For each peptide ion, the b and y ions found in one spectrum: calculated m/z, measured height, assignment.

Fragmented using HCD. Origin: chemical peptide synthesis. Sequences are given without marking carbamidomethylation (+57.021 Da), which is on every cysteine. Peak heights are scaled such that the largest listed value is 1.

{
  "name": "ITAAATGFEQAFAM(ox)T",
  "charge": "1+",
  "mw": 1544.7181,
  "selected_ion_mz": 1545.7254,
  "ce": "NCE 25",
  "mz_values": [684.302,813.345,862.430,990.489,1017.435,1061.526,1118.482,1189.519,1208.595,1279.632,1426.667],
  "intensity_values": [0.410,0.300,0.190,0.600,0.300,1.000,0.290,0.150,0.870,0.820,0.750],
  "label": ["y6","y7","b9","b10","y9","b11","y10","y11","b12","b13","b14"]
}

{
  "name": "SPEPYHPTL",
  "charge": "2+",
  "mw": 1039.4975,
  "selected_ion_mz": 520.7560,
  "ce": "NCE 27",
  "mz_values": [132.102,185.092,314.135,330.202,455.209,467.261,477.240,711.310,727.377,856.420],
  "intensity_values": [0.120,0.510,0.370,0.390,0.080,0.130,0.500,0.150,1.000,0.340],
  "label": ["y1","b2","b3","y3","b8^2","y4","y8^2","b6","y6","y7"]
}

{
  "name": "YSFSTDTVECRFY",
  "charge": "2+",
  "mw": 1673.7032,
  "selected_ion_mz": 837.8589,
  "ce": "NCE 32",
  "mz_values": [182.081,251.103,329.150,398.171,586.251,639.277,645.281,701.278,747.322,774.324,802.325,873.392,974.440,1089.467,1190.515,1277.547,1346.568,1424.615,1493.637,1511.647],
  "intensity_values": [0.100,0.650,0.070,0.080,0.020,0.020,0.730,0.030,0.010,0.940,0.010,0.550,0.860,0.730,0.730,1.000,0.020,0.320,0.030,0.180],
  "label": ["y1","b2","y2","b3","b5","y10^2","y4","b6","b12^2","y5","b7","y6","y7","y8","y9","y10","b11","y11","b12","y12"]
}

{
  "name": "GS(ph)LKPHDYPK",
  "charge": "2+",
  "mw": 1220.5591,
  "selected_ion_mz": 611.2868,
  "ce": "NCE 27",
  "mz_values": [147.113,244.166,378.687,407.229,442.735,499.277,522.256,659.315,756.367,815.345,884.462,978.408],
  "intensity_values": [0.030,0.320,0.020,0.280,0.080,0.070,0.060,0.040,1.000,0.020,0.060,0.020],
  "label": ["y1","y2","y6^2","y3","y7^2","y8^2","y4","y5","y6","b7","y7","b8"]
}

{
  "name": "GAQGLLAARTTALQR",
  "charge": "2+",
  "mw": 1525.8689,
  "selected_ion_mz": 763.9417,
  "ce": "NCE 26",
  "mz_values": [129.066,175.119,314.146,427.230,458.770,494.288,540.314,550.830,611.351,635.883,689.394,735.431,838.489,1224.706,1352.765],
  "intensity_values": [0.060,1.000,0.280,0.300,0.070,0.070,0.200,0.080,0.210,0.190,0.260,0.120,0.100,0.230,0.690],
  "label": ["b2","y1","b4","b5","y8^2","y9^2","b6","y10^2","b7","y12^2","y6","y14^2","b9","b13","b14"]
}

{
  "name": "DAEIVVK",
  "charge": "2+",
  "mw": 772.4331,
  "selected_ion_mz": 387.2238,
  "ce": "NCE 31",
  "mz_values": [147.113,187.071,246.181,316.114,345.250,429.198,458.334,587.376,658.413],
  "intensity_values": [0.780,0.670,1.000,0.280,0.520,0.080,0.550,0.710,0.100],
  "label": ["y1","b2","y2","b3","y3","b4","y4","y5","y6"]
}